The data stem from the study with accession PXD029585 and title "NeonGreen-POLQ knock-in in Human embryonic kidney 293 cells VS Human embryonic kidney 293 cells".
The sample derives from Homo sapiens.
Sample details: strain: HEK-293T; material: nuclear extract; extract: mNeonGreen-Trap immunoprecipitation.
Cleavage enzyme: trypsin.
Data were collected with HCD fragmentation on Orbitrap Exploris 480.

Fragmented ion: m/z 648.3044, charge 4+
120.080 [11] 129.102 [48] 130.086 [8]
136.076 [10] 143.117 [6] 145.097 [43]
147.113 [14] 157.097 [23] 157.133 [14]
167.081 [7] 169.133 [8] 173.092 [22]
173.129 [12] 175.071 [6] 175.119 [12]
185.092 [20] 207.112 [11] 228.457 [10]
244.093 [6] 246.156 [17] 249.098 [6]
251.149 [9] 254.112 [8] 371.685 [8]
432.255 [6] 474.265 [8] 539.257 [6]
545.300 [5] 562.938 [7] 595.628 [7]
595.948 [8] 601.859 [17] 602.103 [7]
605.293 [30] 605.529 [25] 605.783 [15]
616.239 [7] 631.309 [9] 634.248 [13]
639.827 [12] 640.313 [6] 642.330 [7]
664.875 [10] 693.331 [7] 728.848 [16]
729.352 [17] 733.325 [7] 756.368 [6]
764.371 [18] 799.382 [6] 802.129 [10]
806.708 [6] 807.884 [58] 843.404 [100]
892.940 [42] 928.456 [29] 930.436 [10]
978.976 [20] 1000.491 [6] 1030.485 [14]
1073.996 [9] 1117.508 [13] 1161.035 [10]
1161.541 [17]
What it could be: {"TAPSSSCTAVASAASRPDSTHMVEAR": "very high, 99%"}
Mods: none; Error: -1.0 ppm; Share of listed intensity explained: 61%; Backbone bonds with an ion: 18 of 25; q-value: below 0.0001; From protein: Death-inducer obliterator 1 (DIDO1, Q9BTC0); Protein positions: 970-995
Assigned peaks:
mz,ion
175.119,y1
246.156,y2
474.265,y4
371.685,y6^2
843.404,y7
930.436,y8
693.331,y12^2
728.848,y13^2
764.371,y14^2
807.884,y15^2
892.940,y17^2
595.628,y17^3
928.456,y18^2
978.976,y19^2
1030.485,y20^2
1073.996,y21^2
1117.508,y22^2
1161.035,y23^2
806.708,y24^3
173.092,b2
634.248,b7
799.382,y15-NH3^2
616.239,b7-H2O
145.097,a2
157.097,int PS-CO
167.081,int PS-H2O
175.071,int SS
185.092,int PS
729.352,y13^2 M+1
1161.541,y23^2 M+1